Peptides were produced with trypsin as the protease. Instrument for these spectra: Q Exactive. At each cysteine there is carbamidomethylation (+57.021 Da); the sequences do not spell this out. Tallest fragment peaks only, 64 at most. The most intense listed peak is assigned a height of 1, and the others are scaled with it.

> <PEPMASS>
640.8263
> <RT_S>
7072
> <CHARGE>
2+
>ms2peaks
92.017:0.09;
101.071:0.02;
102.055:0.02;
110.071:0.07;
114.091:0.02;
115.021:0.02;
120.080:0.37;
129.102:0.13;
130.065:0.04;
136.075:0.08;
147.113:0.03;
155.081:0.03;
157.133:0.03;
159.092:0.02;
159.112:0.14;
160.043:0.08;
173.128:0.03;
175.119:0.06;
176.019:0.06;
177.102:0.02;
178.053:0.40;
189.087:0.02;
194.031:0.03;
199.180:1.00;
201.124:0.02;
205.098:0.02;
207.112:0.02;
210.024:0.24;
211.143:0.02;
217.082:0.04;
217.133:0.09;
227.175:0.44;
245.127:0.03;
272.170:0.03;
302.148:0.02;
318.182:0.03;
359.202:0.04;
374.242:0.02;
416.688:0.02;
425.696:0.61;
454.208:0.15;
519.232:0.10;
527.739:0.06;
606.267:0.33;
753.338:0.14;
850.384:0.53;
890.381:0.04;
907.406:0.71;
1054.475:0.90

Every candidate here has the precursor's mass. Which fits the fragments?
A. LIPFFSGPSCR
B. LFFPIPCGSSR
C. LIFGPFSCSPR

C. For the b and y ions, the match counts are 5 for A, 1 for B and 14 for C.

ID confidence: 0.99
Fragment matches:
- y1+, 175.12
- y2+, 272.17
- y3+, 359.20
- y4+, 519.23
- y5+, 606.27
- y6+, 753.34
- y7+, 850.38
- y7++, 425.70
- y8+, 907.41
- y8++, 454.21
- y9+, 1054.48
- y9++, 527.74
- b2+, 227.18
- b3+, 374.24
- y7-H2O++, 416.69
- y8-NH3+, 890.38
- a2+, 199.18
- GP internal, 155.08
- FG-CO internal, 177.10
- FG internal, 205.10
- PF-CO internal, 217.13
- PF internal, 245.13
- FGP internal, 302.15
- IFG internal, 318.18
- immonium F, 120.08